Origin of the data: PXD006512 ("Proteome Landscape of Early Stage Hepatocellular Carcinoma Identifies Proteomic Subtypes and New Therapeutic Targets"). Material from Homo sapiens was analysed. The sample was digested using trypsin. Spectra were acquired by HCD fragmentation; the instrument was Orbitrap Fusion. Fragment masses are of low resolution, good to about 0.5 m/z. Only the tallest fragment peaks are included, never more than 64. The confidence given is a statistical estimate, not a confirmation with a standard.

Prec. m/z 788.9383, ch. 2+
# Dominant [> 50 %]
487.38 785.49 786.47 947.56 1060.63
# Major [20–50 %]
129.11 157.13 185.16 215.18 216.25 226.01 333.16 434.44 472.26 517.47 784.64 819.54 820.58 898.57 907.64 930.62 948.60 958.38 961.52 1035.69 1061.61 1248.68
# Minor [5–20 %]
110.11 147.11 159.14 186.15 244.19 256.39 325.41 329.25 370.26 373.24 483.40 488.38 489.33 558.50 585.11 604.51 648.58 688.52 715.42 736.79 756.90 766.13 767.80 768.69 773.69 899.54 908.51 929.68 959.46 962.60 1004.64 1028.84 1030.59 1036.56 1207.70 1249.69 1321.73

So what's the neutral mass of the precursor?
The neutral mass is 1575.862 Da, from (m/z − 1.00728) × 2.

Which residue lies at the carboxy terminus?
That is lysine (K).

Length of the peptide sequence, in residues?
It contains 15 residues.

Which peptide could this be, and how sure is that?
ALANFIQSQGISSLK (0.99)

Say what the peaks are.
y_1 147.11; y_4 434.44; y_8 819.54; y_9 947.56; y_10 1060.63; y_11 1207.70; y_12 1321.73; b_2 185.16; b_4 370.26; b_5 517.47; b_10 1030.59; y_1-H2O 129.11; y_3-H2O 329.25; y_7-NH3 715.42; a_2 157.13; y_6 or y_11++ 604.51; y_8 13C 820.58; y_9 13C 948.60; y_10 13C 1061.61

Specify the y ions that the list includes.
y1, y4, y8, y9, y10, y11 and y12.

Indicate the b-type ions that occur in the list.
b2, b4, b5 and b10.